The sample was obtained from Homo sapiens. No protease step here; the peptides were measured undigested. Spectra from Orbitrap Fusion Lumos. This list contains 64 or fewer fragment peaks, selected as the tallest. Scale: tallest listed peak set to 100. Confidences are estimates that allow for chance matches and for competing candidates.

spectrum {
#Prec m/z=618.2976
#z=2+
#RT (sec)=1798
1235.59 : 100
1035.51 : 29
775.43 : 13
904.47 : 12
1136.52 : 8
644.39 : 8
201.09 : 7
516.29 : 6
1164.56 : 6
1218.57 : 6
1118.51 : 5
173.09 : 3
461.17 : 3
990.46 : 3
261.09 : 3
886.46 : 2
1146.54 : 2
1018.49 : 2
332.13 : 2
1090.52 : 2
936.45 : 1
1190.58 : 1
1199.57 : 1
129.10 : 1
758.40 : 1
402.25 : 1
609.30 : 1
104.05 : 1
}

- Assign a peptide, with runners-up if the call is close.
  AEMEMKNRQV, probability 99%

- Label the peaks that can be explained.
  - 1235.59: p
- 1035.51: y8
- 775.43: y6
- 904.47: y7
- 644.39: y5
- 201.09: b2
- 516.29: y4
- 1164.56: y9
- 1118.51: b9
- 173.09: a2
- 461.17: b4
- 990.46: b8
- 261.09: EM internal
- 886.46: y7-H2O
- 1146.54: y9-H2O
- 1018.49: y8-NH3
- 332.13: b3
- 1090.52: a9
- 758.40: y6-NH3
- 402.25: y3
- 609.30: p-H2O++
- 104.05: Imm-M

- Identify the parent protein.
  Crooked neck-like protein 1 (CRNKL1, Q9BZJ0), residues 283 to 292.

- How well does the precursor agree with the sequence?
  The expected m/z is 618.2972, making the error +0.7 ppm.

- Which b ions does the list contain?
  b2, b3, b4, b8 and b9.

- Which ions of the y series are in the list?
  y3, y4, y5, y6, y7, y8 and y9.